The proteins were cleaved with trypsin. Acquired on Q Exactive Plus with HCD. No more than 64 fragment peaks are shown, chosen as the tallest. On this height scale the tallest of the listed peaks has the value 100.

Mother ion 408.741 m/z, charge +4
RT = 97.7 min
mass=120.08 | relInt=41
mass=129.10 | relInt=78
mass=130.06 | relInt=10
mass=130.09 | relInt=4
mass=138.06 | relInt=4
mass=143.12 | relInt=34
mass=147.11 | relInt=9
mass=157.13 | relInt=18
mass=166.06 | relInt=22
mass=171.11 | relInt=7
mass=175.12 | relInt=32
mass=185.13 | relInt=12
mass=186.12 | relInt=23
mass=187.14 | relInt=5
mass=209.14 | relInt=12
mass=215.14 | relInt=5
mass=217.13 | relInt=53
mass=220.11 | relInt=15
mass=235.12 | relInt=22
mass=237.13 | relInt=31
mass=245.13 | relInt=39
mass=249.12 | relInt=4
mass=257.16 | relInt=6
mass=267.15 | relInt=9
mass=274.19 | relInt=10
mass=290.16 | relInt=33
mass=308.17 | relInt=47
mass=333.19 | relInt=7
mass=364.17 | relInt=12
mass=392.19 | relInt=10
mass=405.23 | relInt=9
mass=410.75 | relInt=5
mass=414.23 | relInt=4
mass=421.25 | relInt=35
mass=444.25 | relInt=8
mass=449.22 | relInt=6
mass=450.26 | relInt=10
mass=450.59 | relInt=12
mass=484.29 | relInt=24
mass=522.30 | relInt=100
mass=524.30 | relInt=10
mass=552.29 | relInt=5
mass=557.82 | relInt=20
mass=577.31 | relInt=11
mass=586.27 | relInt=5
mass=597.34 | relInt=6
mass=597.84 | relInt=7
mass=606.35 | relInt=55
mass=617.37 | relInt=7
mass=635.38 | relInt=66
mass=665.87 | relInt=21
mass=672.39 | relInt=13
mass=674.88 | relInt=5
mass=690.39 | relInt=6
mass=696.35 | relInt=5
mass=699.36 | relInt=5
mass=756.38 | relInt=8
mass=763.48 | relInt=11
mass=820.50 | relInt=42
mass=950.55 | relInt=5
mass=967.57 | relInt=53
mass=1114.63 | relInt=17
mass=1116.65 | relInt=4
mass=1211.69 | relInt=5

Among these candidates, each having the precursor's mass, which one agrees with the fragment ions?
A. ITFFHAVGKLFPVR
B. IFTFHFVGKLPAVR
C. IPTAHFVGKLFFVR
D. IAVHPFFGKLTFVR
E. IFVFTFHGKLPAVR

Option D. Series b and y, matched ions: 6 for A, 2 for B, 5 for C, 18 for D and 2 for E.

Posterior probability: 0.99
What each peak is:
- 120.08: imm. F
- 143.12: internal AV-CO
- 157.13: a2
- 171.11: internal AV
- 175.12: y1
- 185.13: b2
- 186.12: internal GK
- 187.14: internal LT-CO
- 209.14: internal VH-CO
- 215.14: internal LT
- 217.13: internal PF-CO
- 235.12: internal HP
- 237.13: internal VH
- 245.13: internal PF
- 249.12: internal TF
- 257.16: y2-NH3
- 274.19: y2
- 308.17: internal AVH
- 333.19: b6 2+
- 392.19: internal PFF
- 410.75: y7 2+
- 421.25: b4
- 449.22: internal PFFG
- 450.26: y11 3+
- 450.59: y11 3+ M+1
- 484.29: y8 2+
- 522.30: y4
- 557.82: y9 2+
- 577.31: internal PFFGK
- 597.34: b11-H2O 2+
- 597.84: b11-H2O 2+ M+1
- 606.35: b11 2+
- 617.37: y5-H2O
- 635.38: y5
- 665.87: y11-H2O 2+
- 674.88: y11 2+
- 690.39: internal PFFGKL
- 763.48: y6
- 820.50: y7
- 950.55: y8-NH3
- 967.57: y8
- 1114.63: y9
- 1211.69: b11